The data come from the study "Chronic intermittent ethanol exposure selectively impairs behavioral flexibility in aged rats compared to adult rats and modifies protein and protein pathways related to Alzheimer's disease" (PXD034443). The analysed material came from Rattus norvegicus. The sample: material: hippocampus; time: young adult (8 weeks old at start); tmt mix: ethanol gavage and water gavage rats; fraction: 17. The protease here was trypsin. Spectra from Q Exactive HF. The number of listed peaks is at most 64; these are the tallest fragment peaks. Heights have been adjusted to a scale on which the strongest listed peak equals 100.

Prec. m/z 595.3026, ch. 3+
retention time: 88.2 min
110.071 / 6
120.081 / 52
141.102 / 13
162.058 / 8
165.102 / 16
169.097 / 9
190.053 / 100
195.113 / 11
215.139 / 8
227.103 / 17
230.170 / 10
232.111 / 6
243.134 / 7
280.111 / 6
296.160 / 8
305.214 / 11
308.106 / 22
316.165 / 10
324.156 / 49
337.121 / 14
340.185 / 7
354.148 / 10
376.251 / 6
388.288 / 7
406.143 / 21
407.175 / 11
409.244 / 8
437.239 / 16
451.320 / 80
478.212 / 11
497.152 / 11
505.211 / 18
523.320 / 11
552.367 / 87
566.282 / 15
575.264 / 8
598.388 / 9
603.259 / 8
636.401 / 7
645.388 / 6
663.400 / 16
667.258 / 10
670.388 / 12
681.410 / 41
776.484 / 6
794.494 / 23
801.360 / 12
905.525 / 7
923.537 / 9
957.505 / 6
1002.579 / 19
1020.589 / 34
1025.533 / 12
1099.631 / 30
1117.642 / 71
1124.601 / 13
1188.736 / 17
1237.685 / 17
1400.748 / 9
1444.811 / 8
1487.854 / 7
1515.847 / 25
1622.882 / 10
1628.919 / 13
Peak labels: 451.320 [y1 +K(tmtpro)], 552.367 [y2 +T], 681.410 [y3 +E], 794.494 [y4 +L], 923.537 [y5 +E], 1020.589 [y6 +P], 1117.642 [y7 +P], 190.053 [b1 +(ac)-M(ox)], 337.121 [b2 +F], 497.152 [b3 +C(cam)], 667.258 [b5 +VA], 663.400 [y3-H2O], 776.484 [y4-H2O], 905.525 [y5-H2O], 1002.579 [y6-H2O], 1099.631 [y7-H2O], 603.259 [b5-CH4SO], 162.058 [a1], 141.102 [internal AP-CO], 169.097 [internal AP], 195.113 [internal PP], 215.139 [internal EL-CO], 227.103 [internal PE], 243.134 [internal EL], 280.111 [internal FC(cam)-CO], 308.106 [internal FC(cam)], 324.156 [internal PPE], 340.185 [internal PEL], 407.175 [internal FC(cam)V], 437.239 [internal PPEL], 478.212 [internal FC(cam)VA], 566.282 [internal PPELE], 120.081 [imm(F)], 305.214 [cleaved tag]
Peptide: (ac)-M(ox)FC(cam)VAPPELETK(tmtpro) [near certain]
PTMs: acetylation on the N-terminus, oxidation on M1, carbamidomethylation on C3 and a TMTpro tag on K12
Monoisotopic mass: 1782.8857 Da
Precursor error: +0.2 ppm
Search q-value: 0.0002
Protein's organism: Rattus norvegicus
Observed mass: 1782.886 Da
Order taken from the database: V4-A5